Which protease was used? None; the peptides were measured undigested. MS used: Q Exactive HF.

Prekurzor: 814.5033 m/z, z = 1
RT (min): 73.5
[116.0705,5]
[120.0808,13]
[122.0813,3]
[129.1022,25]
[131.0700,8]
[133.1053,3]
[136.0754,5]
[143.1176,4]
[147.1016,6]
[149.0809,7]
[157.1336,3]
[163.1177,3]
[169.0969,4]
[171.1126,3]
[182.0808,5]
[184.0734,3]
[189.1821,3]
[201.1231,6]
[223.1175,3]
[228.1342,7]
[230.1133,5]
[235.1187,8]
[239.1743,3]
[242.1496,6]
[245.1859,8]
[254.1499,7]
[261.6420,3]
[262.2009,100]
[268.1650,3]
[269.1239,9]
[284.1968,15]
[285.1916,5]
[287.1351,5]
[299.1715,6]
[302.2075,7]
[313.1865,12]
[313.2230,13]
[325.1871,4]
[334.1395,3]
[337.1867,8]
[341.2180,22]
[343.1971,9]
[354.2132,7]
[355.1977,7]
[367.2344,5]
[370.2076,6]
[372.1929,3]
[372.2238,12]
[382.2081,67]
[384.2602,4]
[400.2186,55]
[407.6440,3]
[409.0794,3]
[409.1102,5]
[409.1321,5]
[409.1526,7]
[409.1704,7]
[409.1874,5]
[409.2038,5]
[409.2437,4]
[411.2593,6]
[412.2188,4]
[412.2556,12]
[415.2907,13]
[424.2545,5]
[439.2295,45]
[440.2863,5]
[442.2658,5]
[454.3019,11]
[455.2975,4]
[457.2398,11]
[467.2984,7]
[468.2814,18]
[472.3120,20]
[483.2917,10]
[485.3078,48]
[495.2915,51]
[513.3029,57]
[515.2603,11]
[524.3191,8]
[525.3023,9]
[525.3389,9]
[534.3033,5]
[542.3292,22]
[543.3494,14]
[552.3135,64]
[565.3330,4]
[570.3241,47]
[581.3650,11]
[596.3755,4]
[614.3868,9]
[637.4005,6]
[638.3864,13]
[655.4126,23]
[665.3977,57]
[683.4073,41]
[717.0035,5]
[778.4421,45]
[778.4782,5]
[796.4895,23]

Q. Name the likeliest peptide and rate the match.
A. LSAAGIGLL
Chance of being right: 0.99

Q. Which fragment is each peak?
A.
m/z 143.1176: internal GI-CO
m/z 171.1126: internal GI
m/z 201.1231: b2
m/z 228.1342: internal GIG
m/z 230.1133: internal SAA
m/z 242.1496: internal AGI
m/z 245.1859: y2
m/z 284.1968: y3-H2O
m/z 287.1351: internal SAAG
m/z 299.1715: internal AGIG
m/z 302.2075: y3
m/z 313.1865: internal AAGI
m/z 325.1871: b4-H2O
m/z 341.2180: internal GIGL
m/z 343.1971: b4
m/z 372.2238: a5
m/z 382.2081: b5-H2O
m/z 400.2186: b5
m/z 415.2907: y4
m/z 472.3120: y5
m/z 485.3078: a6
m/z 495.2915: b6-H2O
m/z 513.3029: b6
m/z 542.3292: a7
m/z 543.3494: y6
m/z 552.3135: b7-H2O
m/z 570.3241: b7
m/z 614.3868: y7
m/z 655.4126: a8
m/z 665.3977: b8-H2O
m/z 683.4073: b8
m/z 796.4895: p-H2O

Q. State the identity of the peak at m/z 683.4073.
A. m/z 683.4073 represents b8, namely the first 8 residues (LSAAGIGL), charge 1+.

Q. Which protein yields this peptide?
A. Matrin-3 (MATR3, P43243, Homo sapiens), residues 21 to 29.

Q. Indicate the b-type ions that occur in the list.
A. b2, b4, b5, b6, b7 and b8.